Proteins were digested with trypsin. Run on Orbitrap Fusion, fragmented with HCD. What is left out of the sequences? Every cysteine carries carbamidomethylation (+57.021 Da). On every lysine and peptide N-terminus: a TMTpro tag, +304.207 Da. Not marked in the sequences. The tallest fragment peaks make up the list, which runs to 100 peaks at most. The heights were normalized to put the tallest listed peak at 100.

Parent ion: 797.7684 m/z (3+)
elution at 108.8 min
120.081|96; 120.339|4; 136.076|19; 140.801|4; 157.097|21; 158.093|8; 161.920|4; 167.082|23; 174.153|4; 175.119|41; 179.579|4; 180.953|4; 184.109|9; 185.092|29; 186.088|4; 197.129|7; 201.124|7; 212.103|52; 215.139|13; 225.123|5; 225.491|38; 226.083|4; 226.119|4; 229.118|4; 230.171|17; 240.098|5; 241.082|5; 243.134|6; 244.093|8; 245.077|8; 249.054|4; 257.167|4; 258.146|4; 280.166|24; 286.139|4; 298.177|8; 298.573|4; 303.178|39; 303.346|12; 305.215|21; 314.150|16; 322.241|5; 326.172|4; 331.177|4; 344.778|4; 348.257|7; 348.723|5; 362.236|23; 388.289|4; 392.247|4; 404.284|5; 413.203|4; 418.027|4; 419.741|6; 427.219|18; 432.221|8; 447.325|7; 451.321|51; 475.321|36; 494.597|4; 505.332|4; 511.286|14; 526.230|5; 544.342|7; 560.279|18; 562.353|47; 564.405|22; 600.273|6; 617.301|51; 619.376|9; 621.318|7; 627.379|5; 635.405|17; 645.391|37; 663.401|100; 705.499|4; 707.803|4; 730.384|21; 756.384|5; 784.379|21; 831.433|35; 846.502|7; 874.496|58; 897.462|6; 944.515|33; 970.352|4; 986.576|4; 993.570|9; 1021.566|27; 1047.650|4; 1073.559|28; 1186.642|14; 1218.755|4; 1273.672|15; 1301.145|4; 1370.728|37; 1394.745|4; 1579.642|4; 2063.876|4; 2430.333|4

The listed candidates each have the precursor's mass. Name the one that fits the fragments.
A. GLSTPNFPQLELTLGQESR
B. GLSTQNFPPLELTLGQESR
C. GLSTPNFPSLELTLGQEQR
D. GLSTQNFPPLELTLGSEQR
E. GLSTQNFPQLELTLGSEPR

C, namely GLSTPNFPSLELTLGQEQR.

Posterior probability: 99%
Marked peaks:
mz,ion
175.119,y1 +R
303.178,y2 +Q
432.221,y3 +E
560.279,y4 +Q
617.301,y5 +G
730.384,y6 +L
831.433,y7 +T
944.515,y8 +L
1073.559,y9 +E
1186.642,y10 +L
1273.672,y11 +S
1370.728,y12 +P
362.236,b1 +G
475.321,b2 +L
562.353,b3 +S
663.401,b4 +T
874.496,b6 +PN
1021.566,b7 +F
158.093,y1-NH3
600.273,y5-NH3
544.342,b3-H2O
645.391,b4-H2O
447.325,a2
635.405,a4
846.502,a6
993.570,a7
157.097,internal PS-CO
167.082,internal PS-H2O
184.109,internal PN-CO
185.092,internal PS
186.088,internal GQ
197.129,internal LT-H2O
201.124,internal LS
212.103,internal PN
215.139,internal LT
225.123,internal LE-H2O
243.134,internal LE
280.166,internal PSL-H2O
286.139,internal STP
298.177,internal PSL
427.219,internal PSLE
120.081,immonium F
305.215,cleaved tag